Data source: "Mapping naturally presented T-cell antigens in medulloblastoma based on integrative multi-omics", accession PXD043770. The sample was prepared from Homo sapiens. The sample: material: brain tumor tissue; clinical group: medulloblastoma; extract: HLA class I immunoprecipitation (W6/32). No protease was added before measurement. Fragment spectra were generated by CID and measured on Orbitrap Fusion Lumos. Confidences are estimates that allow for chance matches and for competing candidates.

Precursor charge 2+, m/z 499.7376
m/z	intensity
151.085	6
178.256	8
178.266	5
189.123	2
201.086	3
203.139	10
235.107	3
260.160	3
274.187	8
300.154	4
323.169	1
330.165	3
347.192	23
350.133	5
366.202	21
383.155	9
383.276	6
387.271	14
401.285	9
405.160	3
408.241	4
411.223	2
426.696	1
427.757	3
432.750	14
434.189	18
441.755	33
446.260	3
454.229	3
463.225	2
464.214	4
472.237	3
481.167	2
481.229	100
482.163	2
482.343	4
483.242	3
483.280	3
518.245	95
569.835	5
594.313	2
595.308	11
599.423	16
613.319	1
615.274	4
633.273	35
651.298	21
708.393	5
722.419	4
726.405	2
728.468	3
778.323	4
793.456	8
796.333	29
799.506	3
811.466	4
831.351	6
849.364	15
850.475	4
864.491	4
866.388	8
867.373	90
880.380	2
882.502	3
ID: TTSDIDYAL [0.99]
Modifications: none
Calculated mass: 997.4604 Da
Error: +0.2 ppm
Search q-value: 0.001
Species: Homo sapiens
Neutral mass: 997.461 Da
Stretches of unproven order: T1-D4
Fragment annotation: 203.139: y2+, 235.107: internal YA, 350.133: internal DYA, 366.202: y3+, 405.160: b4+, 481.229: y4+, 518.245: b5+, 594.313: y5+, 633.273: b6+, 778.323: b7-H2O+, 796.333: b7+, 849.364: b8-H2O+, 867.373: b8+
Probably co-isolated: EAAEVILRV [z=2] - 201.086: b2+, 274.187: y2+, 387.271: y3+, 599.423: y5+, 613.319: b6+, 726.405: b7+, 728.468: y6+, 799.506: y7+, 882.502: b8+